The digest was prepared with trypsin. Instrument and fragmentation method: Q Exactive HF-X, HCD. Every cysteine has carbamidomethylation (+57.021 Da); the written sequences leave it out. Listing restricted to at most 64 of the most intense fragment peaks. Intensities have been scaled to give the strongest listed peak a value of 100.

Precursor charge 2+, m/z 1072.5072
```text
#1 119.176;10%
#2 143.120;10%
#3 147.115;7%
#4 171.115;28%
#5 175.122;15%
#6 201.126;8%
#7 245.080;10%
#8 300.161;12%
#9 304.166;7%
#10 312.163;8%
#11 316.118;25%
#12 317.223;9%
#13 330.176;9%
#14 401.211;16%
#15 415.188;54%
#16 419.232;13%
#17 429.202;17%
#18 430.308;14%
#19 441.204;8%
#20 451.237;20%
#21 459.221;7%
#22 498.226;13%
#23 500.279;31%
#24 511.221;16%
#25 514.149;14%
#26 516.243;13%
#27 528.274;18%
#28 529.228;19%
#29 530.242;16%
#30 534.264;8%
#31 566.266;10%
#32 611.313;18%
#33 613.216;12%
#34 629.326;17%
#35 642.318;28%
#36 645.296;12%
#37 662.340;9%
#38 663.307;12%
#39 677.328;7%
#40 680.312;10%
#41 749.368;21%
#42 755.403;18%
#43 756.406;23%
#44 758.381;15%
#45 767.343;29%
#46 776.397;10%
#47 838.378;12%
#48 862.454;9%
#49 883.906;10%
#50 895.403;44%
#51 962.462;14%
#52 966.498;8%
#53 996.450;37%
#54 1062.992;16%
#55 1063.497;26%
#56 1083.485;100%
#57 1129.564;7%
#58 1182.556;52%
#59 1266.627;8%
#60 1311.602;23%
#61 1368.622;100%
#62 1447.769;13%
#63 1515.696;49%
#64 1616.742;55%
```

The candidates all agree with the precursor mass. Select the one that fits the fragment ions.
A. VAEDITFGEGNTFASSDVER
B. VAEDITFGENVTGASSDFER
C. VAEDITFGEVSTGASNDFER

Which one? C, VAEDITFGEVSTGASNDFER.

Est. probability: 99%
Fragment annotation: {"a2": 143.120, "b2": 171.115, "y1": 175.122, "internal ED": 245.080, "b3": 300.161, "y2": 304.166, "internal AED": 316.118, "b4": 415.188, "internal ITFG": 419.232, "internal AEDI": 429.202, "y3": 451.237, "a5": 500.279, "b5": 528.274, "y4": 566.266, "b6-H2O": 611.313, "b6": 629.326, "y5": 680.312, "b7-H2O": 758.381, "y6": 767.343, "b7": 776.397, "y7": 838.378, "y8": 895.403, "b9": 962.462, "y9": 996.450, "prec-H2O++": 1063.497, "y10": 1083.485, "y11": 1182.556, "y12": 1311.602, "y13": 1368.622, "y14": 1515.696, "y15": 1616.742}